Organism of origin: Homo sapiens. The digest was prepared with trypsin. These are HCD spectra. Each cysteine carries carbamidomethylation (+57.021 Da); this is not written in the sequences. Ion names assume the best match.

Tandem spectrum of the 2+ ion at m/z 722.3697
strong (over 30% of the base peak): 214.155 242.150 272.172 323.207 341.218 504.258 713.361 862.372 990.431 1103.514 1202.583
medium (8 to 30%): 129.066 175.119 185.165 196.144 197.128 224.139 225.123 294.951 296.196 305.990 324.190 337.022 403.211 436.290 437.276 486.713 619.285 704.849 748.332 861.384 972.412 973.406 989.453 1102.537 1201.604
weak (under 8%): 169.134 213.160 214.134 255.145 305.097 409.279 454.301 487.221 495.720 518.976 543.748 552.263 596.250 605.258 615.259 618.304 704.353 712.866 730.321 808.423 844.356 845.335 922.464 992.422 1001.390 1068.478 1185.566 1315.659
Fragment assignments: y1 = 175.119, int IV-CO = 185.165, int IV = 213.160, a2 = 214.155, b2-H2O = 224.139, b2-NH3 = 225.123, b2 = 242.150, y2-NH3 = 255.145, y2 = 272.172, b3-H2O = 323.207, b3-NH3 = 324.190, b3 = 341.218, y3 = 403.211, b4-H2O = 436.290, b4-NH3 = 437.276, b4 = 454.301, y8-H2O 2+ = 486.713, y8 2+ = 495.720, y4 = 504.258, y9-NH3 2+ = 543.748, y9 2+ = 552.263, y5 = 619.285, precursor-H2O 2+ = 713.361, y6-H2O = 730.321, y6 = 748.332, b7-NH3 = 808.423, y7-H2O = 844.356, y7 = 862.372, b8-H2O = 922.464, y8-H2O = 972.412, y8-NH3 = 973.406, y8 = 990.431, y9 = 1103.514, y10-NH3 = 1185.566, y10 = 1202.583, y11 = 1315.659
Sequence: QIVIQNEN[Deamidated]TMPR, probability 99%
PTMs: deamidation on N8
Elemental formula: C60H102N18O21S
Theoretical neutral mass: 1442.7188 Da
Precursor mass error: +4.2 ppm
Bonds covered: 11 of 11
Organism: Homo sapiens
Order not shown by the fragments: none